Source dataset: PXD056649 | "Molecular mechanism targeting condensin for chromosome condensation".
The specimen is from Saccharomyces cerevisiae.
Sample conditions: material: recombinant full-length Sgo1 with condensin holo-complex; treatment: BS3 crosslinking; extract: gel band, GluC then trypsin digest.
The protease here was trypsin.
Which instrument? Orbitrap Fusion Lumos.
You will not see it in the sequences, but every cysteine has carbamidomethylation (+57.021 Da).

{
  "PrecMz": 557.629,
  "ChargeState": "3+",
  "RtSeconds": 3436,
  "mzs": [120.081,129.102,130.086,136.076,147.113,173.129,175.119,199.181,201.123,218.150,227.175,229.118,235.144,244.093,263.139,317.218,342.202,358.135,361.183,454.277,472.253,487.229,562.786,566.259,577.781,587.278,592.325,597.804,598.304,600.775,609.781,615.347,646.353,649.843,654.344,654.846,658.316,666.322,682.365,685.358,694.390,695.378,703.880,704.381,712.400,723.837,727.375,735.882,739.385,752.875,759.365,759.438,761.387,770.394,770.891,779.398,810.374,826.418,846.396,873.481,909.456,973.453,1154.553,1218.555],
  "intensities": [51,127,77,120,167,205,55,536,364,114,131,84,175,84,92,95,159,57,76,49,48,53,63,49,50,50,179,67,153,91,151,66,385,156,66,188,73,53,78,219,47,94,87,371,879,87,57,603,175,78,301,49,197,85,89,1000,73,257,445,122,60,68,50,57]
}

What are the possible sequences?
  ISTADSLRDPPSNGLK | 0.99

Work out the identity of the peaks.
m/z 129.102: y1-18
m/z 130.086: y1-17
m/z 147.113: y1
m/z 173.129: a2
m/z 201.123: b2
m/z 317.218: y3
m/z 472.253: internal DSLR
m/z 592.325: y11^2
m/z 615.347: y6
m/z 649.843: y12^2
m/z 685.358: y13^2
m/z 694.390: y7-18
m/z 695.378: y7-17
m/z 712.400: y7
m/z 727.375: y14-17^2
m/z 735.882: y14^2
m/z 770.394: y15-18^2
m/z 770.891: y15-17^2
m/z 779.398: y15^2

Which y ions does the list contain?
y1, y3, y6, y7, y11, y12, y13, y14 and y15.